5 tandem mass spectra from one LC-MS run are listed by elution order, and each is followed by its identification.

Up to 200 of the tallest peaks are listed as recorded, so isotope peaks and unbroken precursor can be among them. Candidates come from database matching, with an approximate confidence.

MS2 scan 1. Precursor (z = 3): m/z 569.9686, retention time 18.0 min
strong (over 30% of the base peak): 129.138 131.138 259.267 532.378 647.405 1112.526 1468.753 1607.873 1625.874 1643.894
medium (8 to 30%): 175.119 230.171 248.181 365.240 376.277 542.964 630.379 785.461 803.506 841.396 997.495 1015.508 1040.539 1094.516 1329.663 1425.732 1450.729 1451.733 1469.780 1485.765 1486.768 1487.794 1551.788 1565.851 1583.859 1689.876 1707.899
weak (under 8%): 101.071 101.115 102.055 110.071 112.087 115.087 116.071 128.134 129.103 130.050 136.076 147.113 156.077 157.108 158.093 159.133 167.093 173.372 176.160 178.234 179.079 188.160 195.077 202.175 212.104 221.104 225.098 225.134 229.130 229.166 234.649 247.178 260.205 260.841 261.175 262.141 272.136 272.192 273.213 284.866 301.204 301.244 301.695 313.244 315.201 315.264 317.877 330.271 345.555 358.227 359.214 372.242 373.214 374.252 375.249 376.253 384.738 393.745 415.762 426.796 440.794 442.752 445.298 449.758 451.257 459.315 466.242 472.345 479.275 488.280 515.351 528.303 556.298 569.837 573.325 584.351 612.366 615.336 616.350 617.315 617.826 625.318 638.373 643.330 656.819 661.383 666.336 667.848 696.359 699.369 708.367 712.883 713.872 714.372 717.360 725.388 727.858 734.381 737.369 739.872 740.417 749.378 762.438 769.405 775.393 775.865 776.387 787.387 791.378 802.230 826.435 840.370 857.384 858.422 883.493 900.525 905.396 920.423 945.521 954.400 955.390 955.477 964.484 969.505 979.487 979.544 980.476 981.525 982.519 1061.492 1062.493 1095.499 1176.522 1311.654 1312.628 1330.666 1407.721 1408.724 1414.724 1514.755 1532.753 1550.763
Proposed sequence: (tmt)-YYSM(ox)DRDK(tmt)R (0.99)
Mass error: +1.4 ppm
Taxon: Bacillus subtilis
Fragment ions: {"112.087": "R-NH3 immonium", "128.134": "reporter", "129.138": "reporter", "131.138": "reporter", "136.076": "Y immonium", "157.108": "y1-H2O", "158.093": "y1-NH3", "175.119": "y1", "230.171": "intact tag", "315.201": "y3-H2O(2+)", "365.240": "a1", "393.745": "y4-NH3(2+)", "451.257": "y5-NH3(2+)", "515.351": "y2-NH3", "528.303": "a2", "532.378": "y2", "556.298": "b2", "615.336": "a3", "625.318": "b3-H2O", "630.379": "y3-NH3", "643.330": "b3", "647.405": "y3", "803.506": "y4", "841.396": "b5-CH4SO", "900.525": "y5-H2O", "905.396": "b5", "997.495": "b6-CH4SO", "1061.492": "b6", "1062.493": "b6 isotope", "1112.526": "b7-CH4SO", "1176.522": "b7", "1469.780": "b8-CH4SO", "1707.899": "p"}

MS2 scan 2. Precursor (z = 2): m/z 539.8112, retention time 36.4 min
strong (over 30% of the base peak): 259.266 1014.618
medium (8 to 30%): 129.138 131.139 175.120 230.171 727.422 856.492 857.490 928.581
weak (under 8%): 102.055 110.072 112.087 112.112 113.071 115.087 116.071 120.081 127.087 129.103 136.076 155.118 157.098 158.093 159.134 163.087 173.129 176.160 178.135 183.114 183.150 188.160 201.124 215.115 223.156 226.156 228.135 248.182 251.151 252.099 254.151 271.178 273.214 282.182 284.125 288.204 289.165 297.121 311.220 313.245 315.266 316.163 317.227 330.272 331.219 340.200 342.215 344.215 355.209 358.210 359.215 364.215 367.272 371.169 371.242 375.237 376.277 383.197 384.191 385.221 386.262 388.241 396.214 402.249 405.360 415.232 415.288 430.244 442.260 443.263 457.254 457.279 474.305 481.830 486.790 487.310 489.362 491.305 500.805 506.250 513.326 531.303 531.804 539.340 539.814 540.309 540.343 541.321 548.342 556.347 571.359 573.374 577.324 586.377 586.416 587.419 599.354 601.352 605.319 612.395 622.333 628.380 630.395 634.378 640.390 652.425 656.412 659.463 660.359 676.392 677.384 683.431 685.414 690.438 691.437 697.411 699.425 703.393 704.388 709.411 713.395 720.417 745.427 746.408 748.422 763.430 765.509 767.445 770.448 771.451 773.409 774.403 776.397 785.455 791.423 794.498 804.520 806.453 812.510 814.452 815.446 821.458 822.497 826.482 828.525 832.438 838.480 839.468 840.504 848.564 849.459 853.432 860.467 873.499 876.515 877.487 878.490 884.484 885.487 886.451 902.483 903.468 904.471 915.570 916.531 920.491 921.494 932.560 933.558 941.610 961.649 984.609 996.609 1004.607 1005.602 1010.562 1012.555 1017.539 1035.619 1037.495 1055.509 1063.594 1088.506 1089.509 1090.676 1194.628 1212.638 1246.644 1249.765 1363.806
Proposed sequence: (tmt)-EM(ox)VVSLR (0.90)
Mass error: +2.2 ppm
Taxon: Bacillus subtilis
Fragment ions: {"102.055": "E immonium", "112.087": "R-NH3 immonium", "129.138": "reporter", "131.139": "reporter", "158.093": "y1-NH3", "175.120": "y1", "230.171": "intact tag", "271.178": "y2-NH3", "288.204": "y2", "331.219": "a1", "358.210": "y3-NH3", "359.215": "b1", "375.237": "y3", "457.279": "y4-NH3", "474.305": "y4", "506.250": "b2", "531.303": "p-NH3(2+)", "531.804": "p-NH3(2+) isotope", "539.814": "p(2+)", "541.321": "b3-CH4SO", "556.347": "y5-NH3", "573.374": "y5", "577.324": "a3", "605.319": "b3", "640.390": "b4-CH4SO", "656.412": "y6-CH4SO", "676.392": "a4", "704.388": "b4", "720.417": "y6", "727.422": "b5-CH4SO", "763.430": "a5", "773.409": "b5-H2O", "791.423": "b5", "840.504": "b6-CH4SO"}

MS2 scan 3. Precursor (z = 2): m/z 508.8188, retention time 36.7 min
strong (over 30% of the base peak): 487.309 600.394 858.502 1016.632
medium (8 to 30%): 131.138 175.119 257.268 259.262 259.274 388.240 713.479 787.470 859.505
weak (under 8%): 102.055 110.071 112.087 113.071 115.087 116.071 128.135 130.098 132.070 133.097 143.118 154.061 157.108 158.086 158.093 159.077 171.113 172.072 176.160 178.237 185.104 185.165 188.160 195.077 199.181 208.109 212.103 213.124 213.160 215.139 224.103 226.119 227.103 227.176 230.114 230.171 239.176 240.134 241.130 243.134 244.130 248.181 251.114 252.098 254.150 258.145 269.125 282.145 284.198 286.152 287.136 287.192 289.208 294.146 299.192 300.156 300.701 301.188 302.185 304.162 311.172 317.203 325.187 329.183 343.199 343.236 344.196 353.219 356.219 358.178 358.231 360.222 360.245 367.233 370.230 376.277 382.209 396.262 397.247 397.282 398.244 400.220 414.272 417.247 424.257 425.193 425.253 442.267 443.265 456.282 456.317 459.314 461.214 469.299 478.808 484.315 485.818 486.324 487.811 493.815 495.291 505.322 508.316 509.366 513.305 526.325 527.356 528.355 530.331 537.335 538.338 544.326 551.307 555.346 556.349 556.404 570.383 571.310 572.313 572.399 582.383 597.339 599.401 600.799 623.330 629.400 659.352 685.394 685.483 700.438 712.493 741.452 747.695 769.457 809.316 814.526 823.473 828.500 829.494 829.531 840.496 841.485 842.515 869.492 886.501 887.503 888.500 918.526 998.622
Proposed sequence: (tmt)-SAVLIER (0.99)
Mass error: +0.2 ppm
Taxon: Bacillus subtilis
Fragment ions: {"102.055": "E immonium", "112.087": "R-NH3 immonium", "128.135": "reporter", "131.138": "reporter", "157.108": "y1-H2O", "158.093": "y1-NH3", "175.119": "y1", "230.171": "intact tag", "284.198": "int. AVL", "286.152": "y2-H2O", "287.136": "y2-NH3", "289.208": "a1", "304.162": "y2", "317.203": "b1", "356.219": "int. LIE", "360.245": "a2", "370.230": "b2-H2O", "388.240": "b2", "397.282": "int. AVLI", "400.220": "y3-NH3", "417.247": "y3", "459.314": "a3", "469.299": "b3-H2O", "487.309": "b3", "513.305": "y4-NH3", "530.331": "y4", "572.399": "a4", "582.383": "b4-H2O", "600.394": "b4", "629.400": "y5", "685.483": "a5", "700.438": "y6", "713.479": "b5", "814.526": "a6", "842.515": "b6", "1016.632": "p"}

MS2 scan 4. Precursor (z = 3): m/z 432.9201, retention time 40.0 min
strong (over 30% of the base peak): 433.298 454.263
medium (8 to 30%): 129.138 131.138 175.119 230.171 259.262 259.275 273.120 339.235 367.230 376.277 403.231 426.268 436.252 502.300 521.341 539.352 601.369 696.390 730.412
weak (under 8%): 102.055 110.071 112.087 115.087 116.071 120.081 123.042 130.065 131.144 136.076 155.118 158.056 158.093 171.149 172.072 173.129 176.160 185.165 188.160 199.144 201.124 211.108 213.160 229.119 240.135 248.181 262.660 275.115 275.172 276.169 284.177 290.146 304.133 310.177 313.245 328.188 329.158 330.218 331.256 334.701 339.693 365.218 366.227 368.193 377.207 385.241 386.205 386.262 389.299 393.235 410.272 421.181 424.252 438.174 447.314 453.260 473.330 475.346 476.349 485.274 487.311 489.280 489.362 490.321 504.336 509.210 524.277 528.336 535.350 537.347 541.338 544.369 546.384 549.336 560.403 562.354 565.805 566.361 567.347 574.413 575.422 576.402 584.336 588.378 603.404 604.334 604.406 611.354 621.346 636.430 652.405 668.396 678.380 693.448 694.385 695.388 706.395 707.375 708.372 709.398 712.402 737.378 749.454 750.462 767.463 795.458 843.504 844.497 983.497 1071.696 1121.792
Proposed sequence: (tmt)-HSIEVVIDR (0.99)
Mass error: -1.2 ppm
Taxon: Bacillus subtilis
Fragment ions: {"102.055": "E immonium", "110.071": "H immonium", "112.087": "R-NH3 immonium", "129.138": "reporter", "131.138": "reporter", "131.144": "reporter", "158.093": "y1-NH3", "171.149": "int. VV-CO", "173.129": "int. SI-CO", "175.119": "y1", "185.165": "int. VI-CO", "199.144": "int. VV", "201.124": "int. SI", "211.108": "int. EV-H2O", "213.160": "int. VI", "229.119": "int. EV", "230.171": "intact tag", "273.120": "y2-NH3", "275.172": "b3-H2O(2+)", "284.177": "b3(2+)", "290.146": "y2", "310.177": "int. EVV-H2O", "328.188": "int. EVV", "339.235": "a1", "339.693": "b4-H2O(2+)", "367.230": "b1", "386.205": "y3-NH3", "403.231": "y3", "426.268": "a2", "436.252": "b2-H2O", "454.263": "b2", "485.274": "y4-NH3", "502.300": "y4", "539.352": "a3", "549.336": "b3-H2O", "567.347": "b3", "584.336": "y5-NH3", "601.369": "y5", "668.396": "a4", "678.380": "b4-H2O", "696.390": "b4", "712.402": "y6-H2O", "730.412": "y6", "767.463": "a5", "795.458": "b5", "843.504": "y7"}

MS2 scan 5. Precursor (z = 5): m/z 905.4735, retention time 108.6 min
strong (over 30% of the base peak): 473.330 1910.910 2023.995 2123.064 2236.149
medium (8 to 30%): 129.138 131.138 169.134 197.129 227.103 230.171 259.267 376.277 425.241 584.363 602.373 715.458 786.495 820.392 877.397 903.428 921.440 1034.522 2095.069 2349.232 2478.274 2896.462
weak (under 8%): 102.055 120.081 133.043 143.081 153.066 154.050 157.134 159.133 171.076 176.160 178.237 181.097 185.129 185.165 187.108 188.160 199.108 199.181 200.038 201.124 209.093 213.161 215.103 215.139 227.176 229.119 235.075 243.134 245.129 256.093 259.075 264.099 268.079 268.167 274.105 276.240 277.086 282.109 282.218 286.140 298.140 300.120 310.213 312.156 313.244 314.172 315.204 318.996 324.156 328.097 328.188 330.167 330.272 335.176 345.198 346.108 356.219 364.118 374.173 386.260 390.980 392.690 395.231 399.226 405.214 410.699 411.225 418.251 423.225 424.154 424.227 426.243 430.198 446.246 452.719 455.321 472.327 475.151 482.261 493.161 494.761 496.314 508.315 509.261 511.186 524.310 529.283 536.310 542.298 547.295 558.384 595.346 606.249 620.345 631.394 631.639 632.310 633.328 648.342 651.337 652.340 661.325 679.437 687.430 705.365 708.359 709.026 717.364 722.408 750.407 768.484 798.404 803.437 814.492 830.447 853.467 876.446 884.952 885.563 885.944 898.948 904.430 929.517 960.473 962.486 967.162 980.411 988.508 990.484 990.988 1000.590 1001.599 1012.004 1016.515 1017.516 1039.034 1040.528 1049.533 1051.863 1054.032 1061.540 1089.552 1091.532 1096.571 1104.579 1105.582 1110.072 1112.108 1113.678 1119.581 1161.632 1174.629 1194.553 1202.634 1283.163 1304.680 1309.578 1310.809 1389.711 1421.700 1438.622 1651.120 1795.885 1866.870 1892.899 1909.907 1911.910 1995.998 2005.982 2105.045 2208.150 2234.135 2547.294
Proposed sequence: (tmt)-DTTTGDTLC(cam)DEK(tmt)DLVILESM(ox)EFPEPVIDVAIEPK(tmt) (0.99)
Mass error: +2.3 ppm
Taxon: Bacillus subtilis
Fragment ions: {"102.055": "E immonium", "120.081": "F immonium", "129.138": "reporter", "131.138": "reporter", "133.043": "C(cam) immonium", "157.134": "int. AI-CO", "169.134": "int. PV-CO", "185.129": "int. AI", "185.165": "int. LV-CO", "187.108": "int. DV-CO", "197.129": "int. PV", "199.108": "int. PE-CO", "199.181": "int. IL-CO", "201.124": "int. DL-CO", "209.093": "int. PE-H2O", "213.161": "int. LV", "215.103": "int. DV", "215.139": "int. TL", "227.103": "int. PE", "227.176": "int. IL", "229.119": "int. DL", "230.171": "intact tag", "235.075": "int. SM(ox)", "243.134": "int. LE", "245.129": "int. FP", "256.093": "int. TGD-H2O", "259.075": "int. M(ox)E-H2O", "274.105": "int. TGD", "277.086": "int. M(ox)E", "286.140": "int. DVA", "310.213": "int. PVI", "312.156": "int. DTL-H2O", "314.172": "int. AIE", "324.156": "int. PEP", "328.188": "int. DLV", "330.167": "int. DTL", "345.198": "b1", "346.108": "int. ESM(ox)-H2O", "356.219": "int. ILE", "364.118": "int. ESM(ox)", "374.173": "int. EFP", "376.277": "y1", "399.226": "int. IDVA", "411.225": "int. AIEP", "418.251": "a2", "423.225": "int. PEPV", "424.154": "int. M(ox)EF", "424.227": "int. PEPV isotope", "425.241": "int. PVID", "426.243": "int. PVID isotope", "446.246": "b2", "455.321": "y2-H2O", "473.330": "y2", "493.161": "int. ESM(ox)E", "511.186": "int. SM(ox)EF", "524.310": "int. PVIDV", "529.283": "b3-H2O", "536.310": "int. PEPVI", "547.295": "b3", "584.363": "y3-H2O", "595.346": "int. PVIDVA", "602.373": "y3", "620.345": "a4", "648.342": "b4", "651.337": "int. PEPVID", "652.340": "int. PEPVID isotope", "705.365": "b5", "715.458": "y4", "717.364": "int. DEK(tmt)D", "768.484": "y5-H2O", "786.495": "y5", "820.392": "b6", "885.563": "y6", "903.428": "b7-H2O", "904.430": "b7-H2O isotope", "921.440": "b7", "1000.590": "y7", "1001.599": "y7 isotope", "1016.515": "b8-H2O", "1017.516": "b8-H2O isotope", "1034.522": "b8", "1110.072": "b16-NH3(2+)", "1113.678": "y8", "1194.553": "b9", "1283.163": "b19(2+)", "1309.578": "b10", "1438.622": "b11", "1795.885": "b12", "1892.899": "b13-H2O", "1910.910": "b13", "1911.910": "b13 isotope", "1995.998": "a14", "2005.982": "b14-H2O", "2023.995": "b14", "2095.069": "a15", "2105.045": "b15-H2O", "2123.064": "b15", "2208.150": "a16", "2236.149": "b16", "2349.232": "b17", "2478.274": "b18", "2547.294": "b19-H2O"}

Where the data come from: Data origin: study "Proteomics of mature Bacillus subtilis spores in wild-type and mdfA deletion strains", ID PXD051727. The analysed material came from Bacillus subtilis PY79. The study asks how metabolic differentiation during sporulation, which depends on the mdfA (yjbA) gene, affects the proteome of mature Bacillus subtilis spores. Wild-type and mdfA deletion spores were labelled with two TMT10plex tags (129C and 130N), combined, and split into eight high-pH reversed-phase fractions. The sample: strain: PY79; material: mature spores; extract: high pH reversed-phase peptide fraction; fraction: 3. Enzymatic digestion was performed using trypsin. For these measurements the instrument was Orbitrap Fusion.